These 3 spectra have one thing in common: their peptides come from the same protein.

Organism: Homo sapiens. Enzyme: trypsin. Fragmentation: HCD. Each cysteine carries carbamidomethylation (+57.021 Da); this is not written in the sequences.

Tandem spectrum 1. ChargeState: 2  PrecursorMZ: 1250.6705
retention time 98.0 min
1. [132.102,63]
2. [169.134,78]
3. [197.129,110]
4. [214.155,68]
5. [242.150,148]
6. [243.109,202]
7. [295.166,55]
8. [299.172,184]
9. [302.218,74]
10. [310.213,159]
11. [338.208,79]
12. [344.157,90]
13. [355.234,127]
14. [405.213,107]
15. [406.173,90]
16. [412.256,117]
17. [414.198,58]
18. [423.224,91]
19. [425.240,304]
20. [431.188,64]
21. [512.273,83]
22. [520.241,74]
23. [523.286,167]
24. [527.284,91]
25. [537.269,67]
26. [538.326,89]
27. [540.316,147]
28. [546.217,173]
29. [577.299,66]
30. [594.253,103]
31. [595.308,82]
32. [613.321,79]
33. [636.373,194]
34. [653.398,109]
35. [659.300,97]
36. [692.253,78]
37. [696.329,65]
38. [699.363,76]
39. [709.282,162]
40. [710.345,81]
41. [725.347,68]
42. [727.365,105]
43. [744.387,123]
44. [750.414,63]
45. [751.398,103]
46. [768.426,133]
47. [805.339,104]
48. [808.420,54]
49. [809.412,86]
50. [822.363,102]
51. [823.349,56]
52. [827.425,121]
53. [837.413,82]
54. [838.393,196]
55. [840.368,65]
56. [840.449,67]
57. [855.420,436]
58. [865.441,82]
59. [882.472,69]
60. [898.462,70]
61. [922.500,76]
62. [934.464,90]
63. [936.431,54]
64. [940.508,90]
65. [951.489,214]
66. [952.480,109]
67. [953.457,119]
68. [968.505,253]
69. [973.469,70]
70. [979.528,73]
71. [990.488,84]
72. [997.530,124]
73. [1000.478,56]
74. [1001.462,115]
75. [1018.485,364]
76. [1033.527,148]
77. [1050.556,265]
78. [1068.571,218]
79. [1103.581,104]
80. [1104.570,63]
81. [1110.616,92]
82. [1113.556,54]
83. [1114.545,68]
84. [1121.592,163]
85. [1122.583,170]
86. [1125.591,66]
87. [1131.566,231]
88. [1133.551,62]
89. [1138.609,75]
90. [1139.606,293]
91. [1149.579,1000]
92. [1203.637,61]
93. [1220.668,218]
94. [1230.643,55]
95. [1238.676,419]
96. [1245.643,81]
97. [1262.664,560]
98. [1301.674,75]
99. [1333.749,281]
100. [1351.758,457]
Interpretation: QILGQLDGGSVAVLPVIDSTNQYL
Match probability: 0.99
Fragment annotation:
- y1, 132.102
- PV-CO internal, 169.134
- PV internal, 197.129
- a2, 214.155
- b2, 242.150
- NQ internal, 243.109
- y2, 295.166
- LGQ internal, 299.172
- VLP internal, 310.213
- b3-NH3, 338.208
- TNQ internal, 344.157
- b3, 355.234
- y3-H2O, 405.213
- NQY internal, 406.173
- b4, 412.256
- GQLD internal, 414.198
- y3, 423.224
- PVID internal, 425.240
- STNQ internal, 431.188
- PVIDS internal, 512.273
- y4-NH3, 520.241
- b5-NH3, 523.286
- y4, 537.269
- b5, 540.316
- PVIDST internal, 613.321
- b6-NH3, 636.373
- b6, 653.398
- y6, 725.347
- b7-H2O, 750.414
- b7-NH3, 751.398
- b7, 768.426
- b8-NH3, 808.420
- y7-H2O, 822.363
- y7-NH3, 823.349
- y7, 840.368
- b9-NH3, 865.441
- b9, 882.472
- y8-NH3, 936.431
- b10-H2O, 951.489
- b10-NH3, 952.480
- y8, 953.457
- b11-H2O, 1050.556
- b11, 1068.571
- b12-H2O, 1121.592
- b12-NH3, 1122.583
- y10-H2O, 1131.566
- b12, 1139.606
- y10, 1149.579
- b13-H2O, 1220.668
- b13, 1238.676
- y11-NH3, 1245.643
- y11, 1262.664
- b14-H2O, 1333.749
- b14, 1351.758

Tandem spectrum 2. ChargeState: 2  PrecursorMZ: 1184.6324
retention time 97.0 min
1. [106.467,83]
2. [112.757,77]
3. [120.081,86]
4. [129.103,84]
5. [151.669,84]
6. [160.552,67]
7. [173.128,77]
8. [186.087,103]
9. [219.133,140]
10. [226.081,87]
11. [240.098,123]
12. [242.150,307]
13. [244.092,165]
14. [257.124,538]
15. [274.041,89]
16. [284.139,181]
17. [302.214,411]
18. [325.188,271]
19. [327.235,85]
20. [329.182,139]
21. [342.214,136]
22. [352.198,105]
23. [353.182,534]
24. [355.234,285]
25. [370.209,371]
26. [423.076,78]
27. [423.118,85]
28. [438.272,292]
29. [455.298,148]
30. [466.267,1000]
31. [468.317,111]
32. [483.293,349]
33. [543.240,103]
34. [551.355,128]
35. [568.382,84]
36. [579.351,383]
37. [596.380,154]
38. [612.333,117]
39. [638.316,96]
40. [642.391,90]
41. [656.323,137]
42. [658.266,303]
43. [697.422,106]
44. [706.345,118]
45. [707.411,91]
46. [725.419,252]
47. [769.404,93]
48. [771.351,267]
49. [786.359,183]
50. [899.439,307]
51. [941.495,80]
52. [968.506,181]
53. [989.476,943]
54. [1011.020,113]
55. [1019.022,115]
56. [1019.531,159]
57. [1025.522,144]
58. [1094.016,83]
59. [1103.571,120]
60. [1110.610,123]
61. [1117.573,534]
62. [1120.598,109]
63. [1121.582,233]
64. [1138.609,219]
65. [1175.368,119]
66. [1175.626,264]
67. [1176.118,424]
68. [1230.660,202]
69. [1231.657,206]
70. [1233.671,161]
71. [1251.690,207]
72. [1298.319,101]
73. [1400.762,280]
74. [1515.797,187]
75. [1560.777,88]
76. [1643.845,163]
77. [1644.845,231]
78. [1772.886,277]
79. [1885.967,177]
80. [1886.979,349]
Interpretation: QGALLLEQDGIIKPWMGGEISL
Match probability: 0.99
Fragment annotation:
- b2, 186.087
- y2, 219.133
- b3-NH3, 240.098
- GAL internal, 242.150
- QD internal, 244.092
- b3, 257.124
- PW internal, 284.139
- a4, 342.214
- b4-H2O, 352.198
- b4-NH3, 353.182
- GALL internal, 355.234
- b4, 370.209
- a5, 455.298
- b5-NH3, 466.267
- b5, 483.293
- a6, 568.382
- b6-NH3, 579.351
- b6, 596.380
- PWMGGE internal, 658.266
- a7, 697.422
- y7, 706.345
- b7-H2O, 707.411
- b7, 725.419
- b9, 968.506
- y9, 989.476
- b19^2, 1019.022
- b19^2 iso1, 1019.531
- b10, 1025.522
- a11, 1110.610
- y10, 1117.573
- y21^2, 1120.598
- b11-NH3, 1121.582
- b11, 1138.609
- parent-H2O^2, 1175.626
- parent-NH3^2, 1176.118
- y11, 1230.660
- y11 iso1, 1231.657
- b12, 1251.690
- y13, 1400.762
- y14, 1515.797
- y15, 1643.845
- y15 iso1, 1644.845
- y16, 1772.886
- y17, 1885.967
- y17 iso1, 1886.979

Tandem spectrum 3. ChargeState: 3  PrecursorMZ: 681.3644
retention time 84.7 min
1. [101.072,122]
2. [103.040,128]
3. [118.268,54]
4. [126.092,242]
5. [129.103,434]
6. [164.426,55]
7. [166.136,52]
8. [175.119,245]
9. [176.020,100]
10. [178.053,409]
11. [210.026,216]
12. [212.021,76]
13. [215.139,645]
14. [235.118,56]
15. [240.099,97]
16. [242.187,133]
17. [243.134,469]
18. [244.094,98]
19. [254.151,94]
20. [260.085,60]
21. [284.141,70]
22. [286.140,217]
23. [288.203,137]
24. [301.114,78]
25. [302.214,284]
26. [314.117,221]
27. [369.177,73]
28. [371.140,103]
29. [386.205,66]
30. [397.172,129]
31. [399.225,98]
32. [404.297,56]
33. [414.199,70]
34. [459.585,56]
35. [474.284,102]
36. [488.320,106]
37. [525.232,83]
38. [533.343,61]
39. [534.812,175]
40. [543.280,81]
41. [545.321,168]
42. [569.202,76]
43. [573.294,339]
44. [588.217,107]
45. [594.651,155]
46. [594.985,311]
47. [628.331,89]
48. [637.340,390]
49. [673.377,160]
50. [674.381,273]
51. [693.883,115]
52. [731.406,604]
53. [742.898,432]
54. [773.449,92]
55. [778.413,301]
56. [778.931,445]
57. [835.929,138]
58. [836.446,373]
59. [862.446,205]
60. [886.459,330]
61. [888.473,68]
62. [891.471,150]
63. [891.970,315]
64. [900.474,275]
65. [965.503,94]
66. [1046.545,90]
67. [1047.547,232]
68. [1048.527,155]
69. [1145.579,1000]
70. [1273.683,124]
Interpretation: LEQDGIIKPWMGGEISLR
Match probability: 0.99
Fragment annotation:
- immonium Q, 101.072
- y1, 175.119
- a2, 215.139
- IK internal, 242.187
- b2, 243.134
- QD internal, 244.094
- PW internal, 284.141
- DGI internal, 286.140
- y2, 288.203
- QDG internal, 301.114
- DGII internal, 399.225
- QDGI internal, 414.199
- y4, 488.320
- b5-H2O, 525.232
- KPWM internal, 543.280
- y10^2, 573.294
- y11-H2O^2, 628.331
- y11^2, 637.340
- y6, 674.381
- y12^2, 693.883
- y7, 731.406
- y14^2, 778.931
- y15^2, 836.446
- y8, 862.446
- y16-H2O^2, 891.471
- y16-NH3^2, 891.970
- y16^2, 900.474
- y9, 1048.527
- y10, 1145.579
- y11, 1273.683

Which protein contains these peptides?
Bifunctional ligase/repressor BirA (birA, P06709, Escherichia coli).

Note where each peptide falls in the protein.
QILGQLDGGSVAVLPVIDSTNQYL (71-94), QGALLLEQDGIIKPWMGGEISL (295-316), LEQDGIIKPWMGGEISLR (300-317).

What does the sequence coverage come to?
47 of 321 residues (15%).